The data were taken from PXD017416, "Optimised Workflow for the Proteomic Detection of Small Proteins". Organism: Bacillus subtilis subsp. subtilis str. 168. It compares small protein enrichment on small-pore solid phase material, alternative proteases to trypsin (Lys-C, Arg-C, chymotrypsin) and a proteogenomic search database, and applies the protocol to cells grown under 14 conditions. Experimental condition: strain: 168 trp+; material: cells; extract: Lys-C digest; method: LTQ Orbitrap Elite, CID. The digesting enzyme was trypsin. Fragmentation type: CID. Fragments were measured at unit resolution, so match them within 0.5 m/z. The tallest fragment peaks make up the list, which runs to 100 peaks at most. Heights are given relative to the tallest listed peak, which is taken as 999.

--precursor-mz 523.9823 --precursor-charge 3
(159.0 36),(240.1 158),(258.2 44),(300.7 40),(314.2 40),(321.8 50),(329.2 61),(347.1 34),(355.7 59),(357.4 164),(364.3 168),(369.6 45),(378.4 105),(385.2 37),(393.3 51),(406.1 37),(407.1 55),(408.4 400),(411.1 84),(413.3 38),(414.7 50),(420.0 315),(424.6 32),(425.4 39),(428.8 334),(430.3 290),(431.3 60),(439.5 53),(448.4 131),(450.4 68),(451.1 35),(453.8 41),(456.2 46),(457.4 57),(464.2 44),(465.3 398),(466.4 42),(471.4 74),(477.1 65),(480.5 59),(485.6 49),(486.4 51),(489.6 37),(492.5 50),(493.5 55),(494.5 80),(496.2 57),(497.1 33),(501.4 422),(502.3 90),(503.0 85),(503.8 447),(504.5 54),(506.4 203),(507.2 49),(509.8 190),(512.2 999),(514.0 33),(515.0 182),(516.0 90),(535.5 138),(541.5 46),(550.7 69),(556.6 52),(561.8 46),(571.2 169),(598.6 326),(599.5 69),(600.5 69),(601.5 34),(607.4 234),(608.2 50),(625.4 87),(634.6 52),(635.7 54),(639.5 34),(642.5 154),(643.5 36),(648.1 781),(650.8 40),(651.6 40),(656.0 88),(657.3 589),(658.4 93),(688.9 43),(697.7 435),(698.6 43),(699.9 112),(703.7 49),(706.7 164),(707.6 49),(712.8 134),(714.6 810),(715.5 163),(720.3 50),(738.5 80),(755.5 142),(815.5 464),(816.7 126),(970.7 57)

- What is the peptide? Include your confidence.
  ASVVNK[+43.0058]LTGGVAGLLK - 90%

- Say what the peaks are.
  159.0 -> b2; 240.1 -> b3-H2O; 258.2 -> b3; 378.4 -> b7²⁺; 408.4 -> y9²⁺; 420.0 -> b8-H2O²⁺; 428.8 -> b8²⁺; 430.3 -> y4; 431.3 -> y4 iso1; 448.4 -> b9-H2O²⁺; 501.4 -> y5; 502.3 -> y5 iso1; 535.5 -> b11²⁺; 571.2 -> b12²⁺; 607.4 -> y12²⁺; 625.4 -> b6-NH3; 642.5 -> b6; 643.5 -> b6 iso1; 656.0 -> b14²⁺; 657.3 -> y7 or y13²⁺; 706.7 -> y14²⁺; 712.8 -> b15²⁺; 714.6 -> y8; 715.5 -> y8 iso1; 755.5 -> b7; 815.5 -> y9; 816.7 -> y9 iso1; 970.7 -> b10

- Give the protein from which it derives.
  Dihydrolipoyl dehydrogenase (pdhD, P21880), residues 93 to 108.

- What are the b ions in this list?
  b2, b3, b6, b7, b8, b10, b11, b12, b14 and b15.

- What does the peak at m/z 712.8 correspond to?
  Peak at m/z 712.8, assigned b15²⁺: the first 15 residues (ASVVNKLTGGVAGLL), charge 2+.